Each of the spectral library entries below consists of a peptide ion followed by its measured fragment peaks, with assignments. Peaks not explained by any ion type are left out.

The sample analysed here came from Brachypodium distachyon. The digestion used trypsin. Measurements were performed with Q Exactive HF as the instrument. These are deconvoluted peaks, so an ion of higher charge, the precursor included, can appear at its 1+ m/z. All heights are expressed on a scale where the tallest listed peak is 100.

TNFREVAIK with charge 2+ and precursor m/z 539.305
112.087 ... 2.50 <immonium R-17>
120.081 ... 9.72 <immonium F>
129.102 ... 100.00 <y1-18>
130.086 ... 39.26 <y1-17>
147.113 ... 55.62 <y1>
216.098 ... 5.80 <b2>
260.197 ... 12.71 <y2>
331.234 ... 4.72 <y3>
648.314 ... 6.37 <b5>
747.376 ... 10.71 <b6>
790.418 ... 11.18 <a7>
818.414 ... 75.24 <b7>
903.504 ... 23.12 <a8>
931.499 ... 32.25 <b8>
Match confidence: 95%

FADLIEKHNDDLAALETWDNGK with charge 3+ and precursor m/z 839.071
110.072 ... 4.02 <immonium H>
120.081 ... 68.02 <immonium F>
129.102 ... 100.00 <y1-18>
130.086 ... 12.10 <y1-17>
147.113 ... 22.53 <y1>
159.091 ... 10.55 <immonium W>
191.117 ... 16.44 <a2>
204.134 ... 3.87 <y2>
219.113 ... 4.41 <b2>
318.179 ... 8.27 <y3>
334.139 ... 18.55 <b3>
601.279 ... 6.40 <y5-18>
649.797 ... 7.16 <b11(2+)>
706.358 ... 7.42 <b12(2+)>
720.333 ... 5.05 <y6>
733.353 ... 51.71 <b13-17(2+)>
849.365 ... 11.23 <y7>
962.456 ... 4.60 <y8>
1033.490 ... 5.35 <y9>
1104.543 ... 54.30 <y10>
Match confidence: 99%

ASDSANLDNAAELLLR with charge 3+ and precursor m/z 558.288
131.081 ... 28.15 <a2>
141.066 ... 7.74 <b2-18>
158.092 ... 8.23 <y1-17>
159.076 ... 24.23 <b2>
173.092 ... 8.12 <AE-28 internal>
175.072 ... 6.79 <SD-28 internal>
175.119 ... 46.12 <y1>
185.054 ... 2.76 <SD-18 internal>
186.088 ... 8.85 <AN internal>
199.180 ... 7.13 <LL-28 internal>
201.087 ... 11.68 <AE internal>
201.123 ... 9.85 <LD-28 internal>
203.066 ... 7.23 <SD internal>
215.138 ... 13.26 <EL-28 internal>
227.175 ... 5.17 <LL internal>
228.134 ... 9.64 <NL internal>
229.119 ... 4.84 <LD internal>
230.078 ... 10.63 <DN internal>
243.134 ... 8.67 <EL internal>
256.093 ... 18.40 <b3-18>
271.176 ... 10.77 <y2-17>
288.202 ... 28.74 <y2>
301.113 ... 5.54 <DNA internal>
314.169 ... 7.95 <AEL internal>
343.121 ... 6.75 <b4-18>
343.163 ... 3.11 <NLD internal>
361.136 ... 6.56 <b4>
401.286 ... 50.20 <y3>
514.372 ... 86.62 <y4>
529.186 ... 3.25 <b6-17>
546.213 ... 8.51 <b6>
625.398 ... 8.42 <y5-18>
626.382 ... 3.18 <y5-17>
642.265 ... 4.13 <b7-17>
643.412 ... 100.00 <y5>
659.300 ... 4.01 <b7>
714.451 ... 87.16 <y6>
785.483 ... 11.34 <y7>
871.335 ... 7.02 <b9-17>
899.523 ... 13.83 <y8>
1014.555 ... 9.06 <y9>
Match confidence: 99%

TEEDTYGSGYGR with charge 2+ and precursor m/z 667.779
136.076 ... 15.62 <immonium Y>
175.119 ... 17.11 <y1>
203.103 ... 100.00 <a2>
213.087 ... 5.98 <b2-18>
217.081 ... 2.94 <DT internal>
227.066 ... 2.25 <ED-18 internal>
231.098 ... 94.24 <b2>
232.140 ... 9.22 <y2>
241.082 ... 3.83 <EE-18 internal>
245.076 ... 6.40 <ED internal>
259.093 ... 2.73 <EE internal>
265.119 ... 5.29 <TY internal>
328.114 ... 6.90 <EDT-18 internal>
342.128 ... 2.39 <b3-18>
346.124 ... 2.69 <EDT internal>
360.140 ... 9.81 <b3>
395.205 ... 3.85 <y3>
452.225 ... 19.46 <y4>
457.156 ... 5.47 <b4-18>
475.167 ... 6.65 <b4>
539.255 ... 14.12 <y5>
558.205 ... 2.96 <b5-18>
576.216 ... 4.36 <b5>
596.279 ... 99.12 <y6>
759.342 ... 67.33 <y7>
860.389 ... 48.19 <y8>
975.417 ... 51.22 <y9>
1086.444 ... 7.43 <y10-18>
1087.428 ... 7.46 <y10-17>
1104.457 ... 79.69 <y10>
Match confidence: 99%